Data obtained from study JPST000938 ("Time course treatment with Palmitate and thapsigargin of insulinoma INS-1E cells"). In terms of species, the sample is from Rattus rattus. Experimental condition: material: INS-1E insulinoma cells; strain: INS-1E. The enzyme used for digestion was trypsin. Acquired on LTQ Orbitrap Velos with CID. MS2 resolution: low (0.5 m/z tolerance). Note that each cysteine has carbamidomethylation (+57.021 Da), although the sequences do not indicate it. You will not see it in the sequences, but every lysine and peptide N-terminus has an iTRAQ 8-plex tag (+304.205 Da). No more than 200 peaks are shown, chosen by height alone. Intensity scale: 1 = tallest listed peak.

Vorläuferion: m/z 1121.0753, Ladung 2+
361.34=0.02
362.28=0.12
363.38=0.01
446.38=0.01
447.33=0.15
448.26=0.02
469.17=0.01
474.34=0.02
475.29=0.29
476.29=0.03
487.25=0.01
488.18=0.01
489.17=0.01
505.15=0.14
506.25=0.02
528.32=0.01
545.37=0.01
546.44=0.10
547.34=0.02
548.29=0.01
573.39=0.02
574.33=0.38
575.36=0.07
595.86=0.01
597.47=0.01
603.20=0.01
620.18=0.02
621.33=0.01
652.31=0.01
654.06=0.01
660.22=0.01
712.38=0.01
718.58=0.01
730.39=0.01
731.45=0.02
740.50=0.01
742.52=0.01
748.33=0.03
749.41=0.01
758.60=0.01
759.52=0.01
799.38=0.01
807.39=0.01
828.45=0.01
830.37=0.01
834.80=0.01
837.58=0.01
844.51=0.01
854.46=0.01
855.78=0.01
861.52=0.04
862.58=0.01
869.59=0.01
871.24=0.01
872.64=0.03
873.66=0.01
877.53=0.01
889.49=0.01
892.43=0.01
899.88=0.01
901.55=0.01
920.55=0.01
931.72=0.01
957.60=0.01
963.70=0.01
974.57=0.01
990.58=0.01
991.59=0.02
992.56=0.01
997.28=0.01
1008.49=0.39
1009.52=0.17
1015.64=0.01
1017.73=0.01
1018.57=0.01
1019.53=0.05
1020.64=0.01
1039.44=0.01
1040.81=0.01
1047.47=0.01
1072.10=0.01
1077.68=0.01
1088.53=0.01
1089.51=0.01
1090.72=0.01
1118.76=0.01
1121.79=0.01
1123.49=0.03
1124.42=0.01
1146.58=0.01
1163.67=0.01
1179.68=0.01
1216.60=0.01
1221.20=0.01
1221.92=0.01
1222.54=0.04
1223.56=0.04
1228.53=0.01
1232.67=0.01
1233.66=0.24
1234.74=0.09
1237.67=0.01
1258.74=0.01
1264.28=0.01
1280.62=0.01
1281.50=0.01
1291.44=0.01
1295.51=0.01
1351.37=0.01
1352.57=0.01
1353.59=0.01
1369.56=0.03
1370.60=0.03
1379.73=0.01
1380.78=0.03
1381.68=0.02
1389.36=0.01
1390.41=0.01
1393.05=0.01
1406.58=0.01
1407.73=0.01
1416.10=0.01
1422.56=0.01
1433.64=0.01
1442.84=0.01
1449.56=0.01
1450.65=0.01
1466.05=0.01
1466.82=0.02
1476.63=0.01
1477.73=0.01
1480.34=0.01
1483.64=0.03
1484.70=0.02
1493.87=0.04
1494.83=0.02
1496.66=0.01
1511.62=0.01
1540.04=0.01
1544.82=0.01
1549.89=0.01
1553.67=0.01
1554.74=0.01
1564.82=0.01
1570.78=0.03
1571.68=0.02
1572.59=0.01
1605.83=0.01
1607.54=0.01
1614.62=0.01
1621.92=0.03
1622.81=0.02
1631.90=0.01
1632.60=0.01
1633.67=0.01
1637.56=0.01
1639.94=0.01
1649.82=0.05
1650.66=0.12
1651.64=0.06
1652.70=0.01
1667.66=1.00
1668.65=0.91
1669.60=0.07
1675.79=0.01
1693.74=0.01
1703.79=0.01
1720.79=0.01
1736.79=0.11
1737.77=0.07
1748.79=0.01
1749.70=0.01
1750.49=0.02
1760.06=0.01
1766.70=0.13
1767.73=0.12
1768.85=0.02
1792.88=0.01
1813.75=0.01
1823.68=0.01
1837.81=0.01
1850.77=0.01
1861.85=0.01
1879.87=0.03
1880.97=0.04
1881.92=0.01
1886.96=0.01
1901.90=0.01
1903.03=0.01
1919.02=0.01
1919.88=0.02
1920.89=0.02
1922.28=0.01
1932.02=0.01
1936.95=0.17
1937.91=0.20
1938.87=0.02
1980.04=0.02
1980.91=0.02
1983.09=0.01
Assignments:
505.15: y4
748.33: y6
861.52: y7
1008.49: y8
1123.49: y9
1222.54: y10
1369.56: y11
1483.64: y12
1570.78: y13
1667.66: y14
1766.70: y15
1879.87: y16
362.28: b1
475.29: b2
574.33: b3
872.64: b6
1019.53: b7
1233.66: b9
1380.78: b10
1493.87: b11
1621.92: b12
1736.79: b13
1980.04: b15
731.45: y6-NH3
1649.82: y14-H2O
1650.66: y14-NH3
447.33: a2
546.44: a3
363.38: b1 13C
476.29: b2 13C
506.25: y4 13C
575.36: b3 13C
749.41: y6 13C
862.58: y7 13C
873.66: b6 13C
1009.52: y8 13C
1020.64: b7 13C
1124.42: y9 13C
1223.56: y10 13C
1234.74: b9 13C
1370.60: y11 13C
1381.68: b10 13C
1484.70: y12 13C
1494.83: b11 13C
1571.68: y13 13C
1622.81: b12 13C
1651.64: y14-NH3 13C
1668.65: y14 13C
1737.77: b13 13C
1767.73: y15 13C
1880.97: y16 13C
1980.91: b15 13C
First choice: GLVPSNFVDFIQDNESR (confidence 99%)
Calculated mass: 2240.1380 Da | Protein match: RIMS-binding protein 2 (Rimbp2, Q9JIR1) | Order taken from the database: N14-E15, S16-R17